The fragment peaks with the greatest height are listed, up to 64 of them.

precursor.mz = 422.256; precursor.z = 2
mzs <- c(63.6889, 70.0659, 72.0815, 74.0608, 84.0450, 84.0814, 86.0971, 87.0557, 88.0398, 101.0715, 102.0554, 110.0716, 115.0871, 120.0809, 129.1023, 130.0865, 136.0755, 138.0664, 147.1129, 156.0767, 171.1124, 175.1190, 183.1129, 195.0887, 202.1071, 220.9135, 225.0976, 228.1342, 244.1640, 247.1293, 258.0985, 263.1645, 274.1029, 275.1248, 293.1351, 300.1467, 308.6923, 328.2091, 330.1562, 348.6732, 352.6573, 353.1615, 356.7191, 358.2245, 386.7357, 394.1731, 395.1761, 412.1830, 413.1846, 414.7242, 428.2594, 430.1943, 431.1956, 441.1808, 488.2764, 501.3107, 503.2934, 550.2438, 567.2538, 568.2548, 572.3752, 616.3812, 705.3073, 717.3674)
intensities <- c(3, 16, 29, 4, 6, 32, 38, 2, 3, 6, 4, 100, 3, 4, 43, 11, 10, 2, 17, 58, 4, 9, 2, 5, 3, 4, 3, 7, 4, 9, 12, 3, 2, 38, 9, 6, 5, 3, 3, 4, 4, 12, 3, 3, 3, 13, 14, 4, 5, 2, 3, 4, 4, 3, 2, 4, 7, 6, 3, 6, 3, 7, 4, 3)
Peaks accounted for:
y1 +K: 147.1129
y4 +AER: 503.2934
y5 +L: 616.3812
y5^2+: 308.6923
y6^2+ +V: 358.2245
y7^2+ +G: 386.7357
b3 +AGV: 228.1342
y1-H2O: 129.1023
y1-NH3: 130.0865
a2: 101.0715
immonium V: 72.0815
immonium E-H2O: 84.0450
immonium K-NH3: 84.0814
immonium L/I: 86.0971
immonium E: 102.0554
Candidate: AGVLAERK (prob. 98%)
Explained intensity: 34%; Bond coverage: 5 of 7; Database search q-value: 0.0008; Protein's organism: Homo sapiens; Residues the ladder does not order: A5-R7

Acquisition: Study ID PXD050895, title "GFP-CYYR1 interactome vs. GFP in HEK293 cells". The analysed material came from Homo sapiens. Recorded for this sample: strain: HEK293; material: cell lysate; extract: GFP-Trap affinity pull-down. The protease used was trypsin. Note that the data were acquired on Q Exactive HF-X with HCD fragmentation.